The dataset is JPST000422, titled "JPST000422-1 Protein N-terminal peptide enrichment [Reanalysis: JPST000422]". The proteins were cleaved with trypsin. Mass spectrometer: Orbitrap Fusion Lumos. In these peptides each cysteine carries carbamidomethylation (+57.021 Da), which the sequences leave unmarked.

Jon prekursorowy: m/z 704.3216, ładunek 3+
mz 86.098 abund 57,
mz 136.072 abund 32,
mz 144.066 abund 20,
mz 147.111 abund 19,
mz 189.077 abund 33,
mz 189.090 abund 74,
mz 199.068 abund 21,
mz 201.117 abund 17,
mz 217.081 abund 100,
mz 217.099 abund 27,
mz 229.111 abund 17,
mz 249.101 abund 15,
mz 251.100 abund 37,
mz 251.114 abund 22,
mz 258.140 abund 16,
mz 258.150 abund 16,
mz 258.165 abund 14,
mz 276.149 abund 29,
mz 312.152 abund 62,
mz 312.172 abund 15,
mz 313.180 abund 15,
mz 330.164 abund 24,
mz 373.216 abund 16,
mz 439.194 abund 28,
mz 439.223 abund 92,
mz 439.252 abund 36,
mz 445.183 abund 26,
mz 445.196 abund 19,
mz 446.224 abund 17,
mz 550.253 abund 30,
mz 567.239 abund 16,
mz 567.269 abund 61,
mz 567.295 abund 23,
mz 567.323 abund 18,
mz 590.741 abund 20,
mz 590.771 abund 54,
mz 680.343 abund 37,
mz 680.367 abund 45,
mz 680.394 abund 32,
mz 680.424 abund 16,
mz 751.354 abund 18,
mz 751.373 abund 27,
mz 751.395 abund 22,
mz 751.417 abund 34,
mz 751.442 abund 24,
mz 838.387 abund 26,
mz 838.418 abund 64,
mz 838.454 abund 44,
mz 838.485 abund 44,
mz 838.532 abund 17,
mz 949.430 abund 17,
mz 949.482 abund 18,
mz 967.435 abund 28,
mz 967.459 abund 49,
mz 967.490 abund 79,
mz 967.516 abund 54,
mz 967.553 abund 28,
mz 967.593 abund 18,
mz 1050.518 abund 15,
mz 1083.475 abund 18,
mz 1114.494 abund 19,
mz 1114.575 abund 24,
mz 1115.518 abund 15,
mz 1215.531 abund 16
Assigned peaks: {"y1": 147.111, "y2": 276.149, "y3": 439.223, "y4": 567.269, "y5": 680.367, "y6": 751.395, "y7": 838.418, "y8": 967.459, "y9": 1114.494, "y10": 1215.531, "b2": 217.081, "b3": 330.164, "b4": 445.196, "y2-H2O": 258.150, "y4-NH3": 550.253, "y8-H2O": 949.482, "b2-H2O": 199.068, "b3-H2O": 312.152, "a2": 189.090, "int(YS)": 251.100, "int(ALQ)": 313.180, "immonium L/I": 86.098, "immonium Y": 136.072}
Interpretation: DTLDYSSNTM(+15.99)ESALQYEK 99%
Monoisotopic mass: 2109.9048 Da | Mass error: +18.0 ppm | Measured neutral mass: 2109.943 Da | Order not shown by the fragments: D1-T2, Y5-N8